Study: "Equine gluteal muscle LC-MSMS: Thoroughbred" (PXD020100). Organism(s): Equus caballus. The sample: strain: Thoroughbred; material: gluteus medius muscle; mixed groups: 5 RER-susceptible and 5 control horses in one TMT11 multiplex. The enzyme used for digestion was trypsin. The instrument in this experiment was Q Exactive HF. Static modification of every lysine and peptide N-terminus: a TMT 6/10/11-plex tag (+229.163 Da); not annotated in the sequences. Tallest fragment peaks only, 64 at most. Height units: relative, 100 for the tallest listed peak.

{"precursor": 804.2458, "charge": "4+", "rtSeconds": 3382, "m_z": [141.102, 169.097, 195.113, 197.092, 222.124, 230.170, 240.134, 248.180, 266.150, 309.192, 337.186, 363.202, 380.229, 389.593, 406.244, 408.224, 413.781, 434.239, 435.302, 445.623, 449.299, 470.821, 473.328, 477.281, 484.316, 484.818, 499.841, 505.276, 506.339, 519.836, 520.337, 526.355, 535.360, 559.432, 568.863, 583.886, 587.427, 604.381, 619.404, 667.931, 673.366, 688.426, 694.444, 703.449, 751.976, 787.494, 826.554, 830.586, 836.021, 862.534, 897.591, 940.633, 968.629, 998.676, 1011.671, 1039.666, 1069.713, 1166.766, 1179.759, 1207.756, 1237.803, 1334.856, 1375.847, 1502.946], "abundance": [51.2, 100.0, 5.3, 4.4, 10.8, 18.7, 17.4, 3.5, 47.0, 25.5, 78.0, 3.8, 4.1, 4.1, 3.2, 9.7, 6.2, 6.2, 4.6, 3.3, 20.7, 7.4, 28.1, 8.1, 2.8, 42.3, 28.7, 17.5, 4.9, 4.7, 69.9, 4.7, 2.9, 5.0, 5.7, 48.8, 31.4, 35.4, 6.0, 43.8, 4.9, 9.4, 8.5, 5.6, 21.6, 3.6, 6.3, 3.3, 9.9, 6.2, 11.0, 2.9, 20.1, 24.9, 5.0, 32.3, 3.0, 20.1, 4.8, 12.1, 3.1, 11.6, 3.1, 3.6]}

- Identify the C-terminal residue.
  Lysine, written K.

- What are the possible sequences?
  KPAAAAAPAPAPAPAPAPAPAPAKPK
Confidence: 0.99

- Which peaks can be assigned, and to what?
  y2 (473.328); y3 (830.586); y5 (998.676); y5(2+) (499.841); y6 (1069.713); y6(2+) (535.360); y7 (1166.766); y7(2+) (583.886); y7(3+) (389.593); y8 (1237.803); y8(2+) (619.404); y9 (1334.856); y9(2+) (667.931); y9(3+) (445.623); y10(2+) (703.449); y11 (1502.946); y11(2+) (751.976); y12(2+) (787.494); y13(2+) (836.021); b1 (587.427); b4 (826.554); b4(2+) (413.781); b5 (897.591); b5(2+) (449.299); b6 (968.629); b6(2+) (484.818); b7 (1039.666); b7(2+) (520.337); b8(2+) (568.863); b9 (1207.756); b9(2+) (604.381); b11 (1375.847); b11(2+) (688.426); a1 (559.432); a6 (940.633); a7 (1011.671); a9 (1179.759); PA-CO internal (141.102); PA internal (169.097); PAA internal (240.134); PAP internal (266.150); APAP internal (337.186); PAPAP internal (434.239); PAPAPA internal (505.276); PAK internal (526.355); PAPAK internal (694.444); intact tag (230.170)

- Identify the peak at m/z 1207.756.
  mz=1207.756; ion=b9; description=the first 9 residues (KPAAAAAPA), charge 1+

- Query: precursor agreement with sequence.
  Referenced to the computed m/z of 804.2466, the error is -1.0 ppm.

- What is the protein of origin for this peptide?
  Myosin light chain 1/3, skeletal muscle isoform (MYL1, F7AX54), residues 9 to 34.